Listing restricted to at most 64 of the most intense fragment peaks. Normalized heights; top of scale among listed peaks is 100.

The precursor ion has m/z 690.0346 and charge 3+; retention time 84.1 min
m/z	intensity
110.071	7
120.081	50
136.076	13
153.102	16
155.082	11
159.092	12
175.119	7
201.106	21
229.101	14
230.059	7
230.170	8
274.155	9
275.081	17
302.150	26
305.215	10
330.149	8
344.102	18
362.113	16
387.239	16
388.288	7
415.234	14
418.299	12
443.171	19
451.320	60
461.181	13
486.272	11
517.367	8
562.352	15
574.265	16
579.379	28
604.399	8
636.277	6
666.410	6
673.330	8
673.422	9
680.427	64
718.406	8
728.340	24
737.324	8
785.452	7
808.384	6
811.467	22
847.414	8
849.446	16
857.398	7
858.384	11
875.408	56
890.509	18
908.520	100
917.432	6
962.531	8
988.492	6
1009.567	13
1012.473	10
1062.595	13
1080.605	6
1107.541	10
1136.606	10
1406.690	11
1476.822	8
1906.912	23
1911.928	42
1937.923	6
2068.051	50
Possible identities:
1) C[Carbamidomethyl]NSVLPGFIATPMTQK[TMTpro] (confidence 0.99)
Theoretical neutral mass: 2067.0818 Da; Error: +0.1 ppm; Intensity explained: 66%; Backbone bonds with an ion: 13 of 15; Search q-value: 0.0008; From protein: (3R)-3-hydroxyacyl-CoA dehydrogenase (Hsd17b8, Q6MGB5); Residues: 192-207; Observed mass: 2067.082 Da
Peak annotations: immonium F 120.081, internal PG 155.082, internal PM-28 201.106, internal PM 229.101, b2 275.081, internal PGF 302.150, intact tag 305.215, internal TPM 330.149, b3-18 344.102, b3 362.113, internal LPGF 415.234, b4-18 443.171, y1 451.320, b4 461.181, internal PGFIA 486.272, y2-17 562.352, b5 574.265, y2 579.379, y3 680.427, b7 728.340, y4 811.467, a8 847.414, b8-18 857.398, b8-17 858.384, b8 875.408, y5-18 890.509, y5 908.520, b9 988.492, y6 1009.567, y7-18 1062.595, y7 1080.605, y11-18 1476.822

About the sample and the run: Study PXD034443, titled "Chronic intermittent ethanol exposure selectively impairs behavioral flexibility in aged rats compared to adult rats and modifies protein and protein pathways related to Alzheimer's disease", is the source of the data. Origin (species): Rattus norvegicus. The sample: material: hippocampus; time: young adult (8 weeks old at start); tmt mix: ethanol gavage and water gavage rats; fraction: 10. Proteolysis was carried out with trypsin. These spectra were measured on Q Exactive HF.